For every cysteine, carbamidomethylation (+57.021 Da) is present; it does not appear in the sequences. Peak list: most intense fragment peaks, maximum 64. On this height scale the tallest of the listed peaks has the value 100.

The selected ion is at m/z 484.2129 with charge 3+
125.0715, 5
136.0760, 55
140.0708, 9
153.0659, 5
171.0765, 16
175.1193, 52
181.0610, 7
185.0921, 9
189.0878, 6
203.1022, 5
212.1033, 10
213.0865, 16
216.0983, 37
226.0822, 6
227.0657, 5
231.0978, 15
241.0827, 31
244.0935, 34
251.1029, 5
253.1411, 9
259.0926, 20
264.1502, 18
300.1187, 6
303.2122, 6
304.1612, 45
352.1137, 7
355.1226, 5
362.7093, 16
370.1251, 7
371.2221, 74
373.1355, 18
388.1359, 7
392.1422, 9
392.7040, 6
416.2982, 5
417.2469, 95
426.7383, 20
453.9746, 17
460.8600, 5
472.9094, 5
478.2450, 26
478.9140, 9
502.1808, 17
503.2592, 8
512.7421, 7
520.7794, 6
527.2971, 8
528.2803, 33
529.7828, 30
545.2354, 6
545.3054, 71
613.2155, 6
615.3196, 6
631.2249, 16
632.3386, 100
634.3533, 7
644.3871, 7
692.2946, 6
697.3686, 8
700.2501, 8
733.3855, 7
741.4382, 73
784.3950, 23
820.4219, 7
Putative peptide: NEEEESTSQIER, high
Elemental formula: C56H91N17O28
Calculated monoisotopic mass: 1449.6219 Da
Share of listed intensity explained: 56%
Bond coverage: 10 of 11
From protein: RNA-binding protein 34 (RBM34, P42696)
Precursor neutral mass: 1449.617 Da
Fragment annotation:
  171.0765 internal ST-H2O
  175.1193 y1
  189.0878 internal ST
  216.0983 a2
  226.0822 b2-H2O
  227.0657 b2-NH3
  231.0978 internal EE-CO
  241.0827 internal EE-H2O
  244.0935 b2
  259.0926 internal EE
  264.1502 y4-H2O^2
  304.1612 y2
  355.1226 b3-H2O
  370.1251 internal EEE-H2O
  373.1355 b3
  388.1359 internal EEE
  417.2469 y3
  502.1808 b4
  527.2971 y4-H2O
  528.2803 y4-NH3
  545.3054 y4
  613.2155 b5-H2O
  631.2249 b5
  632.3386 y5
  700.2501 b6-H2O
  733.3855 y6
  820.4219 y7

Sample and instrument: Sample organism: Homo sapiens. Digestion: trypsin. Fragmentation: HCD.